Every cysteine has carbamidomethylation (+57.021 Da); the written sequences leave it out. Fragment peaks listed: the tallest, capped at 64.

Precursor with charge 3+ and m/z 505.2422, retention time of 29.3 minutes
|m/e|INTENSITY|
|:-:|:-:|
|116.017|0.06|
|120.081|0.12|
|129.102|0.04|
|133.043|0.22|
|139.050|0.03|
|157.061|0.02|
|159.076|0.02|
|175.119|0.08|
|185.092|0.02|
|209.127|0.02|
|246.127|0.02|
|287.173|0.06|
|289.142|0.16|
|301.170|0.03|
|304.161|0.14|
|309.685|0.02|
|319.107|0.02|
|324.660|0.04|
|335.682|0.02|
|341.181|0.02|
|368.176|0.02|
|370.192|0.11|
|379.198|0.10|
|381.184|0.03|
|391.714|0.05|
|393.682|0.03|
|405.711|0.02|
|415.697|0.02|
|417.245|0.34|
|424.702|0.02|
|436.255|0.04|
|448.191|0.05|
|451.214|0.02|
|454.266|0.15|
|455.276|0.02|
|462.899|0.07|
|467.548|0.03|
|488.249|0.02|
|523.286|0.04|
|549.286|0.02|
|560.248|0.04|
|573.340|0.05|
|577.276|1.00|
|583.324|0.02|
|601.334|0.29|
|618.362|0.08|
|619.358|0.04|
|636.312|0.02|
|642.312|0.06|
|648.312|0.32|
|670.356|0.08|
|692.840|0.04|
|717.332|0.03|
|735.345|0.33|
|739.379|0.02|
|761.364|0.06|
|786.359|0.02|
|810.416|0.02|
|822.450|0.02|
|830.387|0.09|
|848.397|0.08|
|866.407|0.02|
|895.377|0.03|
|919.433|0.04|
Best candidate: ETKLFCSACIER - confident
Monoisotopic mass: 1512.7065 Da
Precursor mass error: -1.1 ppm
Share of listed intensity explained: 75%
Measured neutral mass: 1512.705 Da
Fragment matches: 120.08 F immonium; 133.04 C(cam) immonium; 159.08 int SA; 175.12 y1; 209.13 y3^2+; 289.14 y4^2+; 301.17 b5-H2O^2+; 304.16 y2; 319.11 int CSA; 324.66 y5^2+; 341.18 b3-H2O; 368.18 y6^2+; 381.18 b6-H2O^2+; 417.25 y3; 424.70 b7-H2O^2+; 448.19 y7^2+; 454.27 b4-H2O; 549.29 int KLFC; 560.25 y4-NH3; 577.28 y4; 601.33 b5-H2O; 642.31 y10^2+; 648.31 y5; 692.84 y11^2+; 717.33 y6-H2O; 735.35 y6; 761.36 b6-H2O; 848.40 b7-H2O; 866.41 b7; 895.38 y7; 919.43 b8-H2O

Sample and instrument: Conditions of this sample: run type: standard. Precursors were fragmented using HCD. Source: synthetic peptides.